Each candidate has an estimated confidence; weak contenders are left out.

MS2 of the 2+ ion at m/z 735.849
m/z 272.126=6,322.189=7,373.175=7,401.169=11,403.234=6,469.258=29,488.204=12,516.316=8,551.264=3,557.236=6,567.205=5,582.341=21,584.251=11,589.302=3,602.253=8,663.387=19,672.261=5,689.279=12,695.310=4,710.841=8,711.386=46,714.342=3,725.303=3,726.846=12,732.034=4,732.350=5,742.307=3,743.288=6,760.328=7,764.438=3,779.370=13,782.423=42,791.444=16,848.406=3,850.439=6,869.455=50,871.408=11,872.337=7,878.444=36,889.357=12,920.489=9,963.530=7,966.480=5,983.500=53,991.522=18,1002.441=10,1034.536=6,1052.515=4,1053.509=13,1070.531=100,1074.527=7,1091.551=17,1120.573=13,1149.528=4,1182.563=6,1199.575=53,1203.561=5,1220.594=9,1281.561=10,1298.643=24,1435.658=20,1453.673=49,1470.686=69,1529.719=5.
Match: GDVESNSAEIFFR
Assignment confidence: 0.99
Next best: none
Formula: C64H95N17O23
Calculated monoisotopic mass: 1469.6787 Da
Explained intensity: 62%
Precursor neutral mass: 1469.683 Da
Ions assigned:
* 1070.531 = y9+
* 1470.686 = precursor+
* 983.500 = y8+
* 1199.575 = y10+
* 869.455 = y7+
* 711.386 = y5+
* 782.423 = y6+
* 469.258 = y3+
* 1298.643 = y11+
* 582.341 = y4+
* 1053.509 = y9-NH3+
* 889.357 = b9+
* 689.279 = b7+
* 488.204 = b5+
* 726.846 = precursor-H2O++
* 401.169 = b4+
* 1002.441 = b10+
* 322.189 = y2+
* 872.337 = b9-NH3+
* 373.175 = a4+
* 272.126 = b3+
* 743.288 = b8-NH3+
* 966.480 = y8-NH3+
* 1052.515 = y9-H2O+
* 742.307 = b8-H2O+

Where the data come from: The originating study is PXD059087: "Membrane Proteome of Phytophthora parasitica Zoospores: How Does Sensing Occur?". Origin (species): Phytophthora nicotianae. Recorded for this sample: material: zoospore flagella membrane fraction; time: zoospore stage; medium: V8 liquid medium, then 2% water agar for 7 days, zoospores released in water; extract: membrane-enriched (Mem-PER), SDS-PAGE gel band in-gel tryptic digest. Digestion enzyme: trypsin. Acquisition was done on timsTOF Pro.